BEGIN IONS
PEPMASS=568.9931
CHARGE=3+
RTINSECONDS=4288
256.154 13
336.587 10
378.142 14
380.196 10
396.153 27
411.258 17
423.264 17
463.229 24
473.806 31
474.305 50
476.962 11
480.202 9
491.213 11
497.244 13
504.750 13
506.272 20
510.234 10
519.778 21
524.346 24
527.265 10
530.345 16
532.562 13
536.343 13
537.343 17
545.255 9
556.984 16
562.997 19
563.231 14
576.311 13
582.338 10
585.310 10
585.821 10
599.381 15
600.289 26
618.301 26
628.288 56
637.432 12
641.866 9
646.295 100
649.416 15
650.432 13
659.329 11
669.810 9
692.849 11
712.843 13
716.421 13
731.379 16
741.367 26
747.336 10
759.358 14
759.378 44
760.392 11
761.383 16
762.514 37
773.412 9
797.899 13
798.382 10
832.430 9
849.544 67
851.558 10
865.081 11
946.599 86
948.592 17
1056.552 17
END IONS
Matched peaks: 423.264 [y3 +LYK], 536.343 [y4 +I], 649.416 [y5 +I], 762.514 [y6 +L], 849.544 [y7 +S], 946.599 [y8 +P], 473.806 [y8++], 530.345 [y9++ +L], 396.153 [b3 +EEH], 646.295 [b5 +LH], 759.378 [b6 +L], 380.196 [b6++], 1056.552 [b9 +PSL], 585.310 [b10++ +I], 641.866 [b11++ +I], 378.142 [b3-H2O], 628.288 [b5-H2O], 741.367 [b6-H2O], 463.229 [b8-H2O++], 519.778 [b9-H2O++], 576.311 [b10-H2O++], 618.301 [a5], 731.379 [a6], 562.997 [precursor-H2O+++], 411.258 [internal LPSL], 524.346 [internal PSLII], 637.432 [internal PSLIIL]
What it could be:
- EEHLHLPSLIILYK [99%]
Calculated mass: 1703.9610 Da | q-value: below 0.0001 | Measured neutral mass: 1703.957 Da | Residues the ladder does not order: E1-H3, L4-H5, L12-K14

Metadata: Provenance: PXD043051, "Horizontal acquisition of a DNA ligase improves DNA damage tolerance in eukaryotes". Source species: Adineta vaga. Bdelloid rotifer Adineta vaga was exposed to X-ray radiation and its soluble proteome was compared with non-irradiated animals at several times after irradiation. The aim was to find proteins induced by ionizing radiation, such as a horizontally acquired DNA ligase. Experimental condition: material: whole animal soluble protein extract. The proteins underwent trypsin digestion. The experiment used timsTOF Pro as its mass spectrometer.